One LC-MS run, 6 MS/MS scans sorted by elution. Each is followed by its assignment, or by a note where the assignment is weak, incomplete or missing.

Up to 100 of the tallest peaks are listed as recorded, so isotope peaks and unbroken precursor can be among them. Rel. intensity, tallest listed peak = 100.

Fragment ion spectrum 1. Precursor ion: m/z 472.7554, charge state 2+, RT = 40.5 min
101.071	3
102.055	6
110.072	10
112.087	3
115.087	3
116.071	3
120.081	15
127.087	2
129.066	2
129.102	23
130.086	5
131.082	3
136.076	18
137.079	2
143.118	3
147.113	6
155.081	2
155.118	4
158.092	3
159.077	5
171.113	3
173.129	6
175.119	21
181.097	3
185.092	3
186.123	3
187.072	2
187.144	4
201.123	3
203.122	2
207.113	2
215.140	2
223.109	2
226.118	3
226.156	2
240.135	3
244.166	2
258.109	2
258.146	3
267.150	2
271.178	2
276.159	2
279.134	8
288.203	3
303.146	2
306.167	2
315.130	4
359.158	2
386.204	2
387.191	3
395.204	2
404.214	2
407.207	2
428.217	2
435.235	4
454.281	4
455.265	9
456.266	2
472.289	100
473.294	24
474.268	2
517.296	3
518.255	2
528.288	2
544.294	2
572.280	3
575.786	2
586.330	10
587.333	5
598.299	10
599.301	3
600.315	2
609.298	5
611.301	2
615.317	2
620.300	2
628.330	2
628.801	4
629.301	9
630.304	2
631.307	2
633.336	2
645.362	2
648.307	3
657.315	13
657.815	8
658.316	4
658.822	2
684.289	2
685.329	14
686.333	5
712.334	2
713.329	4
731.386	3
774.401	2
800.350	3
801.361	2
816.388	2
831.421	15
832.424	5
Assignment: LGEQLQEK (prob. 90%)
Cleavages seen: 7 of 7
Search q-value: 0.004
Annotation:
m/z 101.071: imm Q
m/z 102.055: imm E
m/z 129.102: y1-H2O
m/z 130.086: y1-NH3
m/z 143.118: a2
m/z 147.113: y1
m/z 171.113: b2
m/z 258.146: y2-H2O
m/z 276.159: y2
m/z 386.204: y3-H2O
m/z 387.191: y3-NH3
m/z 404.214: y3
m/z 407.207: y7-H2O^2+
m/z 428.217: b4
m/z 517.296: y4
m/z 628.330: y5-NH3
m/z 645.362: y5
m/z 774.401: y6
m/z 831.421: y7
m/z 832.424: y7 iso1

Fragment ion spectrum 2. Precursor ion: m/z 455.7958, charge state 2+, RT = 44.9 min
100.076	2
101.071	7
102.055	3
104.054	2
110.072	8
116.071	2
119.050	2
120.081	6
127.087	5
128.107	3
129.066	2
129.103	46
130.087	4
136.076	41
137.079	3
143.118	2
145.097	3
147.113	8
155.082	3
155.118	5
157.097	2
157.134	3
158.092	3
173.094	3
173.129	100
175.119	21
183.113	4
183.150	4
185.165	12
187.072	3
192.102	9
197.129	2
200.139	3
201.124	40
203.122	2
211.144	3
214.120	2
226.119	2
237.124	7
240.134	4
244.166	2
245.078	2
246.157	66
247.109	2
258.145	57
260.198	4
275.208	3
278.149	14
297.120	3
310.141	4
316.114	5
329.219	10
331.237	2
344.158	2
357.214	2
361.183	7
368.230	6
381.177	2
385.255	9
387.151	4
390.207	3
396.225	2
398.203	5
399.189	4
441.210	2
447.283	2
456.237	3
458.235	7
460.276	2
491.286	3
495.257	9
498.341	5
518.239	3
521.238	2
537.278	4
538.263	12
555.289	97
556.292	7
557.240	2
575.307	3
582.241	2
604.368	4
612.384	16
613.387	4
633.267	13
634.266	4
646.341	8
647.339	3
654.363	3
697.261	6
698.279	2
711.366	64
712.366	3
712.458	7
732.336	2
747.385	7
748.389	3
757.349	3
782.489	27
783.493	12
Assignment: KAVNLPLR (prob. 90%)
Cleavages seen: 6 of 7
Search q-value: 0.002
Annotation:
m/z 158.092: y1-NH3
m/z 175.119: y1
m/z 183.113: b2-NH3
m/z 200.139: b2
m/z 368.230: y3-NH3
m/z 385.255: y3
m/z 396.225: b4-NH3
m/z 447.283: p-NH3^2+
m/z 498.341: y4
m/z 612.384: y5
m/z 613.387: y5 iso1
m/z 782.489: y7
m/z 783.493: y7 iso1

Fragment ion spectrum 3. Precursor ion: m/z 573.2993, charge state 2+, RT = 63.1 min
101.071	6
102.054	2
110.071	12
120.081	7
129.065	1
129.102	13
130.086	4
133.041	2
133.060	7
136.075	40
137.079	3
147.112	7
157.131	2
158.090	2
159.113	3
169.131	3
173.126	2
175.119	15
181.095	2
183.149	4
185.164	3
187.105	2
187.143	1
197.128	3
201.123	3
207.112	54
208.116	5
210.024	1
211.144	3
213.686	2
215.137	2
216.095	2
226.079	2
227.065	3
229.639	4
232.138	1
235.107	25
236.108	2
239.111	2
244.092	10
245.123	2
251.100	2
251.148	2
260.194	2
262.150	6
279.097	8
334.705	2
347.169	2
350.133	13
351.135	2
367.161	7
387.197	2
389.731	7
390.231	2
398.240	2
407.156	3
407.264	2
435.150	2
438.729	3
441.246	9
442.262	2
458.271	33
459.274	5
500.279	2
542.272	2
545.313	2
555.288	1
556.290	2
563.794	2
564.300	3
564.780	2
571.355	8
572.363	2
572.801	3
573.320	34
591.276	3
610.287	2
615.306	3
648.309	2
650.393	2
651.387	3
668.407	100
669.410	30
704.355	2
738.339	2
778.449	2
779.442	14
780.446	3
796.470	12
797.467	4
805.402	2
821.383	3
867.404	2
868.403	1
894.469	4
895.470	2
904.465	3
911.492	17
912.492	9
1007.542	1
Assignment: AYDQPLPVSR (prob. 99%)
Cleavages seen: 7 of 9
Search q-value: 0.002
Annotation:
m/z 101.071: imm Q
m/z 136.075: imm Y
m/z 137.079: imm Y iso1
m/z 158.090: y1-NH3
m/z 159.113: int(VS-CO)
m/z 169.131: int(PV-CO)
m/z 175.119: y1
m/z 183.149: int(PL-CO)
m/z 187.105: int(VS)
m/z 197.128: int(PV)
m/z 207.112: a2
m/z 208.116: a2 iso1
m/z 211.144: int(PL)
m/z 216.095: int(DQ-CO)
m/z 235.107: b2
m/z 236.108: b2 iso1
m/z 244.092: int(DQ)
m/z 245.123: y2-NH3
m/z 251.100: int(YD-CO)
m/z 262.150: y2
m/z 279.097: int(YD)
m/z 334.705: y6^2+
m/z 350.133: b3
m/z 351.135: b3 iso1
m/z 389.731: y7-H2O^2+
m/z 390.231: y7-H2O^2+ iso1
m/z 407.156: int(YDQ)
m/z 407.264: int(PLPV)
m/z 441.246: y4-NH3
m/z 458.271: y4
m/z 459.274: y4 iso1
m/z 564.300: p-H2O^2+
m/z 571.355: y5
m/z 572.363: y5 iso1
m/z 650.393: y6-H2O
m/z 651.387: y6-NH3
m/z 668.407: y6
m/z 669.410: y6 iso1
m/z 778.449: y7-H2O
m/z 779.442: y7-NH3
m/z 780.446: y7-NH3 iso1
m/z 796.470: y7
m/z 797.467: y7 iso1
m/z 894.469: y8-NH3
m/z 895.470: y8-NH3 iso1
m/z 911.492: y8
m/z 912.492: y8 iso1

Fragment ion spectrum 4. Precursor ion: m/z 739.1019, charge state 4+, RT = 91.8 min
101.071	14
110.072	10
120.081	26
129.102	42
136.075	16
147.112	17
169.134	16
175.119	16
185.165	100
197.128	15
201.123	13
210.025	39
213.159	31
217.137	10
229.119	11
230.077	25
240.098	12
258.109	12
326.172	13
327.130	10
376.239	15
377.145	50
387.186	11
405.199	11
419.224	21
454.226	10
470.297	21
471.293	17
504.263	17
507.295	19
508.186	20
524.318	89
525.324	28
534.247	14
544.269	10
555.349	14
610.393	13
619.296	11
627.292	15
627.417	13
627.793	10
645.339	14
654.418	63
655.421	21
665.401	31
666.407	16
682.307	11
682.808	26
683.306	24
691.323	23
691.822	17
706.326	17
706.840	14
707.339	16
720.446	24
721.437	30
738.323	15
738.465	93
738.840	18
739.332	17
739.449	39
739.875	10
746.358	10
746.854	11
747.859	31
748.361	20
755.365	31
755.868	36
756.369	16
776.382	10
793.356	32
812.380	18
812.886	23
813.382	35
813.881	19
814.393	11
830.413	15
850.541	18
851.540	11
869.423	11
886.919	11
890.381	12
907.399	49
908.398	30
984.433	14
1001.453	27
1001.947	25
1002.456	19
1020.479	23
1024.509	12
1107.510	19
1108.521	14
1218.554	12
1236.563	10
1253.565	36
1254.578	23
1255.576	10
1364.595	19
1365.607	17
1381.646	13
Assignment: YRDPLGQQEEINPPQ(+0.98)YGNIMYDRR (prob. 40%); else YRDPLGQQEEINPPQYGN(+0.98)IMYDRR (prob. 25%); else YRDPLGQQEEIN(+0.98)PPQYGNIMYDRR (prob. 20%)
Annotation (top candidate):
m/z 101.071: imm Q
m/z 136.075: imm Y
m/z 175.119: y1
m/z 544.269: b9^2+
m/z 645.339: b5
m/z 707.339: y11^2+
m/z 746.854: y12-H2O^2+
m/z 755.868: y12^2+
m/z 756.369: y12^2+ iso1
m/z 812.886: y13^2+
m/z 813.382: b7-NH3
m/z 830.413: b7
m/z 869.423: y14^2+
m/z 1024.509: y8
m/z 1107.510: b19^2+
m/z 1381.646: b23-NH3^2+

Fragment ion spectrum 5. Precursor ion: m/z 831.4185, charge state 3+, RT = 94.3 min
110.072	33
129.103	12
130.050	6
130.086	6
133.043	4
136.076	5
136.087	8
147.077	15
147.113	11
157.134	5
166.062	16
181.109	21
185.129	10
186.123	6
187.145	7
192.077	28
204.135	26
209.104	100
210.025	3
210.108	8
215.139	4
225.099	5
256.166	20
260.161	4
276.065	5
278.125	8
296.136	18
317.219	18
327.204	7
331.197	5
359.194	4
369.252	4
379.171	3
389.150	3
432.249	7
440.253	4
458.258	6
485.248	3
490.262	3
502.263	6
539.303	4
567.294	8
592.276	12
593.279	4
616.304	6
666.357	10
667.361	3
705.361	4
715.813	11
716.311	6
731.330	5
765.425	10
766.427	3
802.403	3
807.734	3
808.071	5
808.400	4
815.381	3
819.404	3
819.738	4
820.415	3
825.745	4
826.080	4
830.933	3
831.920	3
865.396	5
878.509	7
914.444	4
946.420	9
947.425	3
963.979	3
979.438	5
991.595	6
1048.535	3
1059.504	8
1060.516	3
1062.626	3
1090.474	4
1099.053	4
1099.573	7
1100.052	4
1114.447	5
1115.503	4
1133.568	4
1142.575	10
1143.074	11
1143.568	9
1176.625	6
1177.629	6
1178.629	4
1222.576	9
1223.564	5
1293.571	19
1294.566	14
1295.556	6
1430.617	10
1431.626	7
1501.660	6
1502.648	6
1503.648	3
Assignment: unidentified

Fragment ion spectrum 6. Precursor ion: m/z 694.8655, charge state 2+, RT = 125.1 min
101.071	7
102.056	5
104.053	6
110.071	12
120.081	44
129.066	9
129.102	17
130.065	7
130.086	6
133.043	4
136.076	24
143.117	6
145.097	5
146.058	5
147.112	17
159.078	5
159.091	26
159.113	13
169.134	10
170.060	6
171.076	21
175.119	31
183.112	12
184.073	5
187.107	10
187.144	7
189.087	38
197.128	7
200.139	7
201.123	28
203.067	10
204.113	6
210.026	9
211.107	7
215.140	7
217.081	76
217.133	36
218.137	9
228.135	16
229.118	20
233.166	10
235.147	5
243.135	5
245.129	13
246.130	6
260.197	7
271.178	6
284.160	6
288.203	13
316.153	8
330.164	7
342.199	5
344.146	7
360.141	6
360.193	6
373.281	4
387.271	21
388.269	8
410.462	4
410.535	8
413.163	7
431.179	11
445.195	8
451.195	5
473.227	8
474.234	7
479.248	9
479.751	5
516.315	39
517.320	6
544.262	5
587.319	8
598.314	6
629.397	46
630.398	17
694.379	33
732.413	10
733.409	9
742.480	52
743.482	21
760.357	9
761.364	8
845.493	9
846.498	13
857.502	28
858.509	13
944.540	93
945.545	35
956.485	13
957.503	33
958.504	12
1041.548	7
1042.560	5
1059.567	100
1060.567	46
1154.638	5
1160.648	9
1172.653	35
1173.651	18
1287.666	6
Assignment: TDLN(+0.98)SDLIEVIR (prob. 99%)
Cleavages seen: 11 of 11
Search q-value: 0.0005
Annotation:
m/z 102.056: imm E
m/z 175.119: y1
m/z 189.087: a2
m/z 201.123: int(DL-CO)
m/z 203.067: int(N(+0.98)S)
m/z 215.140: int(IE-CO)
m/z 217.081: b2
m/z 229.118: int(DL)
m/z 243.135: int(IE)
m/z 271.178: y2-NH3
m/z 288.203: y2
m/z 316.153: int(LN(+0.98)S)
m/z 330.164: b3
m/z 344.146: int(DLN(+0.98))
m/z 387.271: y3
m/z 431.179: int(DLN(+0.98)S)
m/z 445.195: b4
m/z 516.315: y4
m/z 517.320: y4 iso1
m/z 629.397: y5
m/z 630.398: y5 iso1
m/z 742.480: y6
m/z 743.482: y6 iso1
m/z 857.502: y7
m/z 858.509: y7 iso1
m/z 944.540: y8
m/z 945.545: y8 iso1
m/z 1041.548: y9-H2O
m/z 1042.560: y9-H2O iso1
m/z 1059.567: y9
m/z 1060.567: y9 iso1
m/z 1154.638: y10-H2O
m/z 1172.653: y10
m/z 1173.651: y10 iso1
m/z 1287.666: y11

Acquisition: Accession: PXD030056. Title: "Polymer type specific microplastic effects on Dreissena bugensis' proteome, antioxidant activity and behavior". Sampled organism(s): Dreissena rostriformis bugensis. Quagga mussels (Dreissena bugensis) were exposed for nine days to microplastic particles of polyamide, polyethylene terephthalate, polystyrene or polylactic acid, or to ground mussel shell as a natural particle control. Behaviour, antioxidant enzyme activity and the digestive gland proteome were compared between exposure groups. Experimental condition: material: digestive gland. Digestion of the proteins employed trypsin. MS instrument: Q Exactive HF-X.